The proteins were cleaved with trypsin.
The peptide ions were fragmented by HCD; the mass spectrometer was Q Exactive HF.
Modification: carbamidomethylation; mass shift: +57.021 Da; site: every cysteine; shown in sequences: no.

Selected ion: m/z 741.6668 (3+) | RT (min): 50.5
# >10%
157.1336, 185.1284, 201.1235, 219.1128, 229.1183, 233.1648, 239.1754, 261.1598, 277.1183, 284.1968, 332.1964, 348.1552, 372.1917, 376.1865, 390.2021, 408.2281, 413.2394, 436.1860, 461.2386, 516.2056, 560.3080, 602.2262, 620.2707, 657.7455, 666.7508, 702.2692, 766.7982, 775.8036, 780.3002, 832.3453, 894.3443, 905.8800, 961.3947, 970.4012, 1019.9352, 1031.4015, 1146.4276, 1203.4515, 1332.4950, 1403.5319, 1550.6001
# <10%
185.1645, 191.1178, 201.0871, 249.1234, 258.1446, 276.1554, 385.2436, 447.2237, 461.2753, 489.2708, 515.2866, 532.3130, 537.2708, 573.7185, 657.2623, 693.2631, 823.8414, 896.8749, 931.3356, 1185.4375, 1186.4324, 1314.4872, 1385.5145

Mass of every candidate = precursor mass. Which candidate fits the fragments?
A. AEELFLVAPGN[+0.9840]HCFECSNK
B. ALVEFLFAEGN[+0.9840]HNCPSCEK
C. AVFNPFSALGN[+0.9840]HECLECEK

ALVEFLFAEGN[+0.9840]HNCPSCEK, listed as B. How many b and y ions match? 2 for A, 25 for B and 2 for C.

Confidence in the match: 0.99
Peaks accounted for: 276.16 y2+ +EK; 436.19 y3+ +C; 620.27 y5+ +PS; 780.30 y6+ +C; 894.34 y7+ +N; 1031.40 y8+ +H; 516.21 y8++; 1146.43 y9+ +N[+0.9840]; 573.72 y9++; 1203.45 y10+ +G; 602.23 y10++; 1332.50 y11+ +E; 666.75 y11++; 1403.53 y12+ +A; 702.27 y12++; 1550.60 y13+ +F; 775.80 y13++; 832.35 y14++ +L; 905.88 y15++ +F; 970.40 y16++ +E; 1019.94 y17++ +V; 185.13 b2+ +AL; 284.20 b3+ +V; 413.24 b4+ +E; 560.31 b5+ +F; 258.14 y2-H2O+; 1185.44 y10-H2O+; 1186.43 y10-NH3+; 1314.49 y11-H2O+; 657.75 y11-H2O++; 1385.51 y12-H2O+; 693.26 y12-H2O++; 766.80 y13-H2O++; 896.87 y15-H2O++; 961.39 y16-H2O++; 157.13 a2+; 385.24 a4+; 532.31 a5+; 191.12 internal-FA-CO; 201.09 internal-AE; 201.12 internal-VE-CO; 219.11 internal-FA; 229.12 internal-VE; 233.16 internal-FL-CO; 249.12 internal-EF-CO; 261.16 internal-FL; 277.12 internal-EF; 332.20 internal-LFA; 348.16 internal-FAE; 372.19 internal-EFL-H2O; 376.19 internal-VEF; 390.20 internal-EFL; 408.23 internal-FLF; 461.24 internal-LFAE; 489.27 internal-LVEF; 537.27 internal-EFLF